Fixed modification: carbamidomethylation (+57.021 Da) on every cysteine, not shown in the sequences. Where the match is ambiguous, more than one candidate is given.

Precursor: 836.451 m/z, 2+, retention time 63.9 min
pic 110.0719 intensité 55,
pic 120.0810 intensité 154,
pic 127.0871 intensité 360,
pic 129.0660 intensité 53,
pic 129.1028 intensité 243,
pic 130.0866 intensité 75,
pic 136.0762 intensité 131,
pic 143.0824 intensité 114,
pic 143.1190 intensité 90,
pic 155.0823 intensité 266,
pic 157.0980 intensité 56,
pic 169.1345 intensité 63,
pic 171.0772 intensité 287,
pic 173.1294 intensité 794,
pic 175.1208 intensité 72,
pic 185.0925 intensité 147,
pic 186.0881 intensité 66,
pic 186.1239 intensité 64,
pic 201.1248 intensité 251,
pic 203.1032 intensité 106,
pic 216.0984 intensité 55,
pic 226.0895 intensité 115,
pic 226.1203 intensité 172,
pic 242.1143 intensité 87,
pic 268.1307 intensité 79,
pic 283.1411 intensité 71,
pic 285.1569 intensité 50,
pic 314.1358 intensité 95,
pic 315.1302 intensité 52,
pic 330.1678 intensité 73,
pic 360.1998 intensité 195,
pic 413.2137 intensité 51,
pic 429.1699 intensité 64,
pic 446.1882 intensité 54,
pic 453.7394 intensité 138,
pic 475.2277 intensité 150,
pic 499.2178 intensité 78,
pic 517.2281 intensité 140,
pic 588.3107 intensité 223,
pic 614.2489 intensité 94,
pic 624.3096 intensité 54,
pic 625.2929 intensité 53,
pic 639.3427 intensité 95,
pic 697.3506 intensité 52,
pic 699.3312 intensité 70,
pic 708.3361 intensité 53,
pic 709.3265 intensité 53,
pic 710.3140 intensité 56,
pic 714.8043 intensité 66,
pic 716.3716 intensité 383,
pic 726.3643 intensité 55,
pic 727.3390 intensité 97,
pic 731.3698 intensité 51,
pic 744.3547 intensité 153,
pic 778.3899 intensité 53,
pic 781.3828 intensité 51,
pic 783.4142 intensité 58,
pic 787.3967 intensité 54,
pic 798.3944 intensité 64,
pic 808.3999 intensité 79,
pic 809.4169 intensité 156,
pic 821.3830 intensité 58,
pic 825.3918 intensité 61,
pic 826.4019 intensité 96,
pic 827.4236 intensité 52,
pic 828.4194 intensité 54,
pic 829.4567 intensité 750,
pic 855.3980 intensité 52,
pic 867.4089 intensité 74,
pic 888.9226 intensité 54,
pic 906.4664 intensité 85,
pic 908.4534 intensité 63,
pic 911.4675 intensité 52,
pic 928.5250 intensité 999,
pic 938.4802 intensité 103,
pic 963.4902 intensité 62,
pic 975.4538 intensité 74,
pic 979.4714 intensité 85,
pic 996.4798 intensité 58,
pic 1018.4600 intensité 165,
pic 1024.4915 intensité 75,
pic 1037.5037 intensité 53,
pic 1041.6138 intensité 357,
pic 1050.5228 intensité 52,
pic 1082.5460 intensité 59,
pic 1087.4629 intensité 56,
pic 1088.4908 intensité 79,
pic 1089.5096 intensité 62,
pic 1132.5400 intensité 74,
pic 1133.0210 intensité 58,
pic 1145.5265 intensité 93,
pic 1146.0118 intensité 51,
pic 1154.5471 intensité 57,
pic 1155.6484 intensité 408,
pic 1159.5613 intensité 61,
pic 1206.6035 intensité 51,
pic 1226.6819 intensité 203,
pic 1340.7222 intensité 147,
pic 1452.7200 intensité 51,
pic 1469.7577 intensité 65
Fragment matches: 175.1208 y1 +R; 360.1998 y3 +NA; 475.2277 y4 +D; 588.3107 y5 +I; 716.3716 y6 +Q; 829.4567 y7 +L; 928.5250 y8 +V; 1041.6138 y9 +I; 1155.6484 y10 +N; 1226.6819 y11 +A; 1340.7222 y12 +N; 1469.7577 y13 +E; 203.1032 b2 +TT; 446.1882 b4 +EN; 517.2281 b5 +A; 744.3547 b7 +NI; 185.0925 b2-H2O; 314.1358 b3-H2O; 499.2178 b5-H2O; 614.2489 b6-NH3; 826.4019 b8-NH3; 827.4236 prec-H2O 2+; 186.0881 int. NA; 315.1302 int. ENA; 413.2137 int. NANI
Peptide: TTENANIVLQIDNAR
Confidence: high, 90%
Mods: none; Monoisotopic mass: 1670.8588 Da; Matched intensity: 41%; Backbone bonds with an ion: 12 of 14; Protein's organism: Pogona vitticeps; Measured neutral mass: 1670.887 Da; Order not fixed by the main ion series: N13-A14

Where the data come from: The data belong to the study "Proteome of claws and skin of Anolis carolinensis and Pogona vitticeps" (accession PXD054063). Species in the dataset: Anolis carolinensis and Pogona vitticeps. Sample conditions: material: back skin. The enzyme used for digestion was trypsin. Fragmentation by HCD; spectra measured on Orbitrap Exploris 480.